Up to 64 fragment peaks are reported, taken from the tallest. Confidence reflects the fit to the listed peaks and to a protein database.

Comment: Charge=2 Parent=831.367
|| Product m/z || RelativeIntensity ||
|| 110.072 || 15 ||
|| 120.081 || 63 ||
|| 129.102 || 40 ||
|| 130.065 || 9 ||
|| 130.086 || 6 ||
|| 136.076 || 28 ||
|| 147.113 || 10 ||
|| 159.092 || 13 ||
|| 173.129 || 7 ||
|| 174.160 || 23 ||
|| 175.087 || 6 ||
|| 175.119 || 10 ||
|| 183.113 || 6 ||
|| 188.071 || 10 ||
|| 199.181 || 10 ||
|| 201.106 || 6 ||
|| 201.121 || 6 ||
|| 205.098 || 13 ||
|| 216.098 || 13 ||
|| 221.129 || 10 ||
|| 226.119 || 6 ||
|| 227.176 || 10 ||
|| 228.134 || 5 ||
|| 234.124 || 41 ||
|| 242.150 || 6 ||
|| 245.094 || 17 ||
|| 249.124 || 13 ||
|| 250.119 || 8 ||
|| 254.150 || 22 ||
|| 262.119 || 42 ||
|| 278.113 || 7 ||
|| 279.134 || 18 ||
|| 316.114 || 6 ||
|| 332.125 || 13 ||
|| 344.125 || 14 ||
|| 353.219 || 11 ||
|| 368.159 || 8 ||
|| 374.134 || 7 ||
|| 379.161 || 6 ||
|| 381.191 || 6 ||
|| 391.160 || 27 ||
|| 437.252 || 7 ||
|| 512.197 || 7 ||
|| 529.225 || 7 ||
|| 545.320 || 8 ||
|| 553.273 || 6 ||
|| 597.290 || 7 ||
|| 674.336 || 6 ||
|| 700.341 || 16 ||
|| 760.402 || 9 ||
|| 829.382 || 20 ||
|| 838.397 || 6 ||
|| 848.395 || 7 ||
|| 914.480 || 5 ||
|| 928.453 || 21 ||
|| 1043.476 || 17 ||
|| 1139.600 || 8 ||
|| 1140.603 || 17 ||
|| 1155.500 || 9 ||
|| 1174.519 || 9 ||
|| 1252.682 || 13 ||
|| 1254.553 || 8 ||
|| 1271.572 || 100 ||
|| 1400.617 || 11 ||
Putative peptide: NFEPMDVEFTYNR - very high, 99%
Modifications: none
Molecular formula: C74H104N18O24S
Theoretical neutral mass: 1660.7192 Da
Share of listed intensity explained: 55%
Cleavages seen: 9 of 12
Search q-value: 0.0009
Measured neutral mass: 1660.719 Da
Termini: one end was not made by the enzyme
Ion assignments:
m/z 120.081: imm. F
m/z 136.076: imm. Y
m/z 175.119: y1+
m/z 221.129: int(FT-CO)
m/z 234.124: a2+
m/z 245.094: b2-NH3+
m/z 249.124: int(FT)
m/z 250.119: int(YN-CO)
m/z 262.119: b2+
m/z 278.113: int(YN)
m/z 344.125: int(PMD)
m/z 374.134: b3-NH3+
m/z 379.161: int(TYN)
m/z 391.160: b3+
m/z 553.273: y4+
m/z 700.341: y5+
m/z 829.382: y6+
m/z 928.453: y7+
m/z 1043.476: y8+
m/z 1174.519: y9+
m/z 1254.553: y10-NH3+
m/z 1271.572: y10+
m/z 1400.617: y11+

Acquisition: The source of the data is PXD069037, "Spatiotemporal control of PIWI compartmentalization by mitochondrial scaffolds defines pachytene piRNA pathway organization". Organism: Mus musculus. Recorded for this sample: material: testis; genotype: wild type; time: adult; extract: immunoprecipitate. The proteins underwent trypsin digestion. Instrument = Q Exactive. Note that fragments of known charge are reported as if singly charged.